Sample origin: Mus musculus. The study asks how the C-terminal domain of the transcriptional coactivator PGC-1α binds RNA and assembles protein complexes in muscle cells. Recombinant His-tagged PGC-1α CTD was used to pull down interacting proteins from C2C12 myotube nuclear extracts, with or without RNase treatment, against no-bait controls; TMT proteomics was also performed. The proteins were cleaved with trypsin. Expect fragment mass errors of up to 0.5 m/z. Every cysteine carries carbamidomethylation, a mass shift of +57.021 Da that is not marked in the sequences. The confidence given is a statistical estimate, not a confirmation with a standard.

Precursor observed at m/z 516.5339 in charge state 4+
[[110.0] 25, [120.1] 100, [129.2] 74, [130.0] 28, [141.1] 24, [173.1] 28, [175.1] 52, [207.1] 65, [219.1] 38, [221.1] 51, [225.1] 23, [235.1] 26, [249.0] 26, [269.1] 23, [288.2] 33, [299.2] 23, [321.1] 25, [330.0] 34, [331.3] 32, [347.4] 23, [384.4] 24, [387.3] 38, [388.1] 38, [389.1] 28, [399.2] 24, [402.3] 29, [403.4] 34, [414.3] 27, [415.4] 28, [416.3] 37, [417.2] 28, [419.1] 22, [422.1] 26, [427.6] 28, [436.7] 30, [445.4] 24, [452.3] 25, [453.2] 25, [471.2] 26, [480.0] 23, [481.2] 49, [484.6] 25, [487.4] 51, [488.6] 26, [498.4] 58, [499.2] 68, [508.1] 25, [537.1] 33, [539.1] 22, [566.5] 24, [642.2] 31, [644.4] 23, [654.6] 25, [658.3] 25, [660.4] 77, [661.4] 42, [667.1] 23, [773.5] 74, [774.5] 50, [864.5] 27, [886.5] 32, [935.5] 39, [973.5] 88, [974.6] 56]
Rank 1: AKQSDQVSFVSLIEDLKR
Certainty: 99%
Lower-ranked matches: none
Modifications: none
Monoisotopic mass: 2062.1059 Da
Precursor mass error: +0.3 ppm
Bond coverage: 8 of 17
From protein: Kinectin (Ktn1, Q61595)
Residues: 787-804
Species: Mus musculus
Peak annotations:
imm. F 120.1
y1 175.1
y6++ or a4 387.3
y3 416.3
y8++ or b9-H2O++ 487.4
y9++ 537.1
b6 658.3
y5 660.4
y5 iso1 661.4
y6 773.5
y7 886.5
y8 973.5
y8 iso1 974.6